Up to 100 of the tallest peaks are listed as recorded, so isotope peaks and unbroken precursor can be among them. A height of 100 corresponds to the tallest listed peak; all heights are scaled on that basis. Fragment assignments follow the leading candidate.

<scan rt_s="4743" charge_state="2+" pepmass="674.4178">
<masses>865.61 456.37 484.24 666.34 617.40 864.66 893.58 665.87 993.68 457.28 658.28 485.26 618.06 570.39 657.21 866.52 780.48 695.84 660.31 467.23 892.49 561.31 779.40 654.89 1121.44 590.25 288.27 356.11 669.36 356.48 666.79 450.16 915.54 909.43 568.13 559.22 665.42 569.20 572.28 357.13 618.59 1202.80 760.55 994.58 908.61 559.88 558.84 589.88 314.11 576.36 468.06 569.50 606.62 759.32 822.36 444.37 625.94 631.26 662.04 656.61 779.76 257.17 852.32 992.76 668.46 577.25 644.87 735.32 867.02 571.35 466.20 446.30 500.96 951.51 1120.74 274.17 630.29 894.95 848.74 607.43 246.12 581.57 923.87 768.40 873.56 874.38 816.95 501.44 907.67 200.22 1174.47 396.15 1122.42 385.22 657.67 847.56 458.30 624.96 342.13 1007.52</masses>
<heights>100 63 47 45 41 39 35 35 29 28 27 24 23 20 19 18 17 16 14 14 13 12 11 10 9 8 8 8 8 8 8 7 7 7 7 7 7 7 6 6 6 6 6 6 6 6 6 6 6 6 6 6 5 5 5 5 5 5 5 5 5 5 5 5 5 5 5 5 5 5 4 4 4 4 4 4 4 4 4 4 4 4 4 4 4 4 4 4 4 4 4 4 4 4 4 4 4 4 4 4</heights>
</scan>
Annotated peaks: y4 456.37; y5 +I 569.50; y6 +V 668.46; y8 +PV 864.66; y10 +QQ 1120.74; y10 2+ 561.31; b4 356.11; b5 +Q 484.24; b8 +PVV 779.40; b9 +I 892.49; y8-NH3 847.56; b5-H2O 466.20; b5-NH3 467.23; a3 200.22; precursor-H2O 2+ 665.87; precursor-NH3 2+ 666.34; b5-NH3 isotope 468.06
ID: VAGQQPVVIPVIK
Assignment confidence: almost certain, 99%
Modifications: none
Elemental formula: C63H110N16O16
Mass error: -5.6 ppm
Explained intensity: 29%
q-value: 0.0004
Source protein: PDZ domain-containing protein (AB1Y20_004068, A0AB34J9H9)
Taxon: Prymnesium parvum
Stretches of unproven order: V1-G3, P6-V7, P10-K13

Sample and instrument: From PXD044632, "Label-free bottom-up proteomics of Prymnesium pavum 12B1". In terms of species, the sample is from Prymnesium parvum. Experimental condition: strain: 12B1; material: lyophilized cell pellet; extract: tryptic peptides (urea/SDS lysate). The sample was digested using trypsin. Spectra were acquired by CID fragmentation; the instrument was Orbitrap Fusion. Fragment tolerance: 0.5 m/z.